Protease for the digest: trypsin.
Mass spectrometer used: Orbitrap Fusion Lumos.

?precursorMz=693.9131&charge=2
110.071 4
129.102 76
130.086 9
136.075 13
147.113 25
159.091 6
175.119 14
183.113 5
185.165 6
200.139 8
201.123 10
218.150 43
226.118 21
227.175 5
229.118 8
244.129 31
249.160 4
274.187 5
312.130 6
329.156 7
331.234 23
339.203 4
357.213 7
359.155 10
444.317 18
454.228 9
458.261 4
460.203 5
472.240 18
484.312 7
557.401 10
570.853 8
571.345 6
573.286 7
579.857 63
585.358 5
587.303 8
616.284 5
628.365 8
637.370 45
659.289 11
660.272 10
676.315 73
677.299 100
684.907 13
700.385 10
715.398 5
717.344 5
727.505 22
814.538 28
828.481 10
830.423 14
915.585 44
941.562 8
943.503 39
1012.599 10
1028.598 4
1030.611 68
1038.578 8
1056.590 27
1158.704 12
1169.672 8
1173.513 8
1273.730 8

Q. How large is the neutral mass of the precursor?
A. Taking the proton mass 1.00728 off the m/z and then multiplying by 2 gives 1385.812 Da.

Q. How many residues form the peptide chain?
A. It contains 13 residues.

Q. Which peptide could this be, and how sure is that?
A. IDKDTSGLLLIAK (0.99)

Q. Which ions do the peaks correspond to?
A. y1-H2O+ (129.102), y1-NH3+ (130.086), y1+ (147.113), y2-H2O+ (200.139), a2+ (201.123), y2+ (218.150), LL internal (227.175), b2+ (229.118), DK internal (244.129), y3+ (331.234), b3-H2O+ (339.203), b3+ (357.213), DKD internal (359.155), y4+ (444.317), b4-H2O+ (454.228), DKDT internal (460.203), b4+ (472.240), y5+ (557.401), y11-H2O++ (570.853), y11-NH3++ (571.345), b5+ (573.286), y11++ (579.857), y12-H2O++ (628.365), y12++ (637.370), p-H2O++ (684.907), b7+ (717.344), y7+ (727.505), y8+ (814.538), b8+ (830.423), y9+ (915.585), b9+ (943.503), y10-H2O+ (1012.599), a10+ (1028.598), y10+ (1030.611), b10-H2O+ (1038.578), b10+ (1056.590), y11+ (1158.704), b11+ (1169.672), y12+ (1273.730)

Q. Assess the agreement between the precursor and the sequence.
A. That is an error of -1.0 ppm, since the calculated m/z is 693.9138.

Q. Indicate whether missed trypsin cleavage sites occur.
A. Number missed: 1, directly after K3.

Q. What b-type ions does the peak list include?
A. b2, b3, b4, b5, b7, b8, b9, b10 and b11.